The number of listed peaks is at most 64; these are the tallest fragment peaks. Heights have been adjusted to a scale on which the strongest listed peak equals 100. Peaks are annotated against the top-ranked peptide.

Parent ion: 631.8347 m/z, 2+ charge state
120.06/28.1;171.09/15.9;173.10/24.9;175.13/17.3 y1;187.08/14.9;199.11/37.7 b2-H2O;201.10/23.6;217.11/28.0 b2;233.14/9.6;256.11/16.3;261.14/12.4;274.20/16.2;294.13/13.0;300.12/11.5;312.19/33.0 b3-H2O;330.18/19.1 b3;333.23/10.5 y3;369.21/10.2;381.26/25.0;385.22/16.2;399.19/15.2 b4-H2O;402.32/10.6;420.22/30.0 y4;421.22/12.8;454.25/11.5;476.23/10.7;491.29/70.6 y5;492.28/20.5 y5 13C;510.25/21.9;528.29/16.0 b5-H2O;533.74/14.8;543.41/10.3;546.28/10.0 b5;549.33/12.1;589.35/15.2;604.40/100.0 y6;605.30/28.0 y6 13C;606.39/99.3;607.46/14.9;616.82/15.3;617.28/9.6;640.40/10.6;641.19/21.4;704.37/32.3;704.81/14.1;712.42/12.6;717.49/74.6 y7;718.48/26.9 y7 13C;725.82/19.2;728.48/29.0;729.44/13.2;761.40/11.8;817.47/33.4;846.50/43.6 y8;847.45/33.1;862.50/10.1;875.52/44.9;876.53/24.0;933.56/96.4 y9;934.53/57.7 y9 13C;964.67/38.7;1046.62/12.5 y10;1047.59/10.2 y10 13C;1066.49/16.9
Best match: ESISELLASSAR
Estimated confidence: 99%
Next best: none close
Modifications: none; Error: +2.7 ppm; Matched intensity: 47%; Backbone bonds with an ion: 9 of 11; Protein match: Uncharacterized protein (Nmar_0630, A9A397); Position in protein: 334-345; Species: Nitrosopumilus maritimus

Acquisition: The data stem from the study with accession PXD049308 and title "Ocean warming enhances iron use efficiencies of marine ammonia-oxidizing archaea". Biological source: Nitrosopumilus maritimus SCM1. The study asks how growth temperature and iron availability interact to shape iron requirements and iron use efficiency in the marine ammonia-oxidizing archaeon Nitrosopumilus maritimus SCM1. Cultures were grown at 23, 27 and 32 °C under low-iron (250 nM) and high-iron (1.25 µM) conditions, and whole-cell proteomes were compared. Experimental condition: strain: SCM1; material: whole cells; medium: trace metal clean medium with 1 mM ammonia. Protease for the digest: trypsin. The spectra were recorded on Orbitrap Fusion. Low-resolution MS/MS; allow 0.5 m/z on fragment masses.